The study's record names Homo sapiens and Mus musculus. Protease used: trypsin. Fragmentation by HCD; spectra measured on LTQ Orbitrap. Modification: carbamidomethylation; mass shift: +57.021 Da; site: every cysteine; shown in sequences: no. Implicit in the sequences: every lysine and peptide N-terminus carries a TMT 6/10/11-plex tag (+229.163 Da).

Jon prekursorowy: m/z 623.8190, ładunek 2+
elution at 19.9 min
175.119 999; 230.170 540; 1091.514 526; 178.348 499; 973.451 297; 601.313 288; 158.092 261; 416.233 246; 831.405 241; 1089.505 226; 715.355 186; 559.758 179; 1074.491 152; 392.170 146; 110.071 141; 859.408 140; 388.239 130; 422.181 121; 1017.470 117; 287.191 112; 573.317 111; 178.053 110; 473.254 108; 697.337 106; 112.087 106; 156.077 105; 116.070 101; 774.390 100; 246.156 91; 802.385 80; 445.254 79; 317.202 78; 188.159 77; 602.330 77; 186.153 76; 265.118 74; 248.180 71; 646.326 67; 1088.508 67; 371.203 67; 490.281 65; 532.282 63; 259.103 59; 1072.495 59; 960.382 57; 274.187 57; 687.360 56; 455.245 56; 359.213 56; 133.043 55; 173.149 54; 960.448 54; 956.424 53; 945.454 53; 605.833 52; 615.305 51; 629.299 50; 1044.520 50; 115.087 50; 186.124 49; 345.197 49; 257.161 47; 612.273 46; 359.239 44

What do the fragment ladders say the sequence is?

Since the precursor at m/z 623.8190 has charge 2+, its neutral mass is 1245.623 Da.

Here is the y series, read from the C-terminus and starting from water plus a proton (19.018):
y1 175.119: +156.101 = R
y2 274.187: +99.068 = V
y4 445.254: +171.067 = tentatively G + N, order unknown
y5 532.282: +87.028 = S
y6 646.326: +114.044 = N
y7 774.390: +128.064 = Q
y8 831.405: +57.015 = G
y9 960.448: +129.043 = E
From the last y ion to the whole peptide (MH+): 286.18 = G with the terminal +229.16

b ladder as read from the N-terminus, with a proton (1.007) as the base:
b1 287.191: +286.184 = G with the terminal +229.16
b2 416.233: +129.042 = E
b3 473.254: +57.021 = G
b4 601.313: +128.059 = Q
b5 715.355: +114.042 = N
b6 802.385: +87.030 = S
b7 859.408: +57.023 = G
b8 973.451: +114.043 = N
Spacing between the final b ion and MH+ minus water: 255.17 = tentatively R + V, order unknown

Peptide: GEGQNSGNVR | calculated mass: 1245.626 Da.

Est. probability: 99%
Marked peaks: {"175.119": "y1", "230.170": "whole tag", "973.451": "b8", "601.313": "b4", "158.092": "y1-NH3", "416.233": "b2", "831.405": "y8", "715.355": "b5", "859.408": "b7", "388.239": "a2", "287.191": "b1", "573.317": "a4", "473.254": "b3", "112.087": "immonium R-NH3", "774.390": "y7", "802.385": "b6", "445.254": "y4", "646.326": "y6", "371.203": "y3-NH3", "532.282": "y5", "259.103": "internal NSG", "274.187": "y2", "687.360": "a5", "455.245": "b3-H2O", "960.448": "y9", "956.424": "b8-NH3", "945.454": "a8", "615.305": "precursor-NH3 2+", "629.299": "y6-NH3", "257.161": "y2-NH3"}